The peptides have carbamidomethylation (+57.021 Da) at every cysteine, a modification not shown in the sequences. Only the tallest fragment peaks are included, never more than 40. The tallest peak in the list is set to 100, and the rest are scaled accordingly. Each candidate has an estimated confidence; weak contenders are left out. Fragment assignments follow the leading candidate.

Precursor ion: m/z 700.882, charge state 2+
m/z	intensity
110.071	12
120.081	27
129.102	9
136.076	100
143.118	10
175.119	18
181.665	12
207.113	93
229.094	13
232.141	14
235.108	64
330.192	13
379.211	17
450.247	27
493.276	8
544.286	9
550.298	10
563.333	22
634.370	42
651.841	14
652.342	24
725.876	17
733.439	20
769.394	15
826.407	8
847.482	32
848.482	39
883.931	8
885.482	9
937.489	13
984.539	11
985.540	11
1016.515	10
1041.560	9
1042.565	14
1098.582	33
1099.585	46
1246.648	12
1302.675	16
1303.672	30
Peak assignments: 175.119: y1 +R, 544.286: y5, 885.482: y8 +DLL, 1016.515: y9 +M, 1098.582: b11
Leading candidate: ISALMDLLGSPQR, 90%
Molecular formula: C60H105N17O19S
Protein: Dihydrofolate synthase/folylpolyglutamate synthase (folC, I6Y0R5)
Protein positions: 50-62
Taxon: Mycobacterium tuberculosis
Precursor neutral mass: 1399.749 Da
Order taken from the database: I1-L4, D6-L8, G9-P11
Probable co-eluting peptide: YAVNNSFGFGGHNVALAFGR (3+, m/z 700.01): 232.141: y2, 235.108: b2, 379.211: y3, 450.247: y4, 563.333: y5, 634.370: y6, 733.439: y7, 847.482: y8, 984.539: y9, 1041.560: y10, 1302.675: y13

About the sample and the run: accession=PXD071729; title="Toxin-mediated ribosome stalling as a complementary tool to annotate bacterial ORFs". Taxon: Mycobacterium tuberculosis H37Rv. Digested with trypsin. Spectra from Orbitrap Eclipse.